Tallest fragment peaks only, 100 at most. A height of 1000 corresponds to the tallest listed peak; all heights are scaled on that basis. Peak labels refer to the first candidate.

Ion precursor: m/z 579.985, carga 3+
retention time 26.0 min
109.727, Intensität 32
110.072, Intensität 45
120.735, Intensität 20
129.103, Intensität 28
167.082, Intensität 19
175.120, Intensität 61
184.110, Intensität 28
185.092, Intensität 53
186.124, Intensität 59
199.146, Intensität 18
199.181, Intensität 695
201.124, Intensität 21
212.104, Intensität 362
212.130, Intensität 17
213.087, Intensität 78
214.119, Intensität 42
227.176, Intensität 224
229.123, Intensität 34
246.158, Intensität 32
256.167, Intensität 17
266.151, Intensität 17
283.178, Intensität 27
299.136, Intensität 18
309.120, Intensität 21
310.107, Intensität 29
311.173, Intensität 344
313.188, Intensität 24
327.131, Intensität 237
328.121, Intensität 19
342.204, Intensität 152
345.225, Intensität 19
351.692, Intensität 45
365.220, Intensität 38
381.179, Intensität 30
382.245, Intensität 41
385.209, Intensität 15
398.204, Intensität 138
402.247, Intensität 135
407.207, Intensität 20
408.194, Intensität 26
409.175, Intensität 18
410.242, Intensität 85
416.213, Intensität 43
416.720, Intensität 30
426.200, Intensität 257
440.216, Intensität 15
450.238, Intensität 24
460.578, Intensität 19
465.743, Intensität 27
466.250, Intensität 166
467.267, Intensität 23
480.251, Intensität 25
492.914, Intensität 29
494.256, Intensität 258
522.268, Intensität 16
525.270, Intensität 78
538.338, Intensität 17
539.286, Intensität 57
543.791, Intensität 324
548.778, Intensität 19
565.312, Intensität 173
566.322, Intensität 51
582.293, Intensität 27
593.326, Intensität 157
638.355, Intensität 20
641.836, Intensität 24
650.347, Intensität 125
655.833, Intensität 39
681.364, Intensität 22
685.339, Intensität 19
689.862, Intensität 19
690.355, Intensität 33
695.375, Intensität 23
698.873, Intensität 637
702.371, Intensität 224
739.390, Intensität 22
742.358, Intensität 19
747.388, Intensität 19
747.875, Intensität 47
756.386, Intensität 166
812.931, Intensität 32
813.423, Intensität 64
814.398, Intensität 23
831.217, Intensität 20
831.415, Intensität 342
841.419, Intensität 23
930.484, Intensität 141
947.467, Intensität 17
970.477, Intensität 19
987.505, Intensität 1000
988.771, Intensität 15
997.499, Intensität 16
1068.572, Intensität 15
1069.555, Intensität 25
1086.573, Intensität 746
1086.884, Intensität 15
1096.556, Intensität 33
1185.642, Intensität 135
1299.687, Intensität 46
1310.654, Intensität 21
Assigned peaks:
175.120,y(1) +R
246.158,y(2) +A
345.225,y(3) +V
402.247,y(4) +G
565.312,y(5) +Y
702.371,y(6) +H
351.692,y(6)²⁺
831.415,y(7) +E
416.213,y(7)²⁺
930.484,y(8) +V
465.743,y(8)²⁺
987.505,y(9) +G
494.256,y(9)²⁺
1086.573,y(10) +V
543.791,y(10)²⁺
1185.642,y(11) +V
593.326,y(11)²⁺
1299.687,y(12) +N
650.347,y(12)²⁺
698.873,y(13)²⁺ +P
466.250,y(13)³⁺
756.386,y(14)²⁺ +D
812.931,y(15)²⁺ +L
227.176,b(2) +IL
342.204,b(3) +D
685.339,y(6)-NH3
407.207,y(7)-H2O²⁺
970.477,y(9)-NH3
1068.572,y(10)-H2O
1069.555,y(10)-NH3
641.836,y(12)-NH3²⁺
689.862,y(13)-H2O²⁺
690.355,y(13)-NH3²⁺
747.388,y(14)-H2O²⁺
747.875,y(14)-NH3²⁺
199.181,a(2)
184.110,internal PN-CO
185.092,internal DP-CO
186.124,internal NV-CO
199.146,internal VV
212.104,internal PN
213.087,internal DP
214.119,internal NV
256.167,internal VVG
311.173,internal PNV
313.188,internal NVV
327.131,internal DPN
385.209,internal VGVE
410.242,internal PNVV
426.200,internal DPNV
440.216,internal LDPN
467.267,internal PNVVG
110.072,immonium H
Putative peptide: ILDPNVVGVEHYGVAR
Match probability: 0.99
Calculated monoisotopic mass: 1736.9210 Da
Share of listed intensity explained: 85%
Bonds covered: 15 of 15
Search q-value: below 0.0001
Protein match: ATP synthase subunit beta (atpD, Q72E04)
Position in protein: 351-366
Protein's organism: Nitratidesulfovibrio vulgaris

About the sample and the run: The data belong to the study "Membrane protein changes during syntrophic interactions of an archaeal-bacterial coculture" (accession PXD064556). Species listed for the study: Nitratidesulfovibrio vulgaris str. Hildenborough and Methanococcus maripaludis S2. The sample: material: whole cells; medium: CCMA medium, anaerobic, 37 °C; time: stationary phase. The digesting enzyme was trypsin. Instrument: Orbitrap Exploris 480; fragmentation: HCD.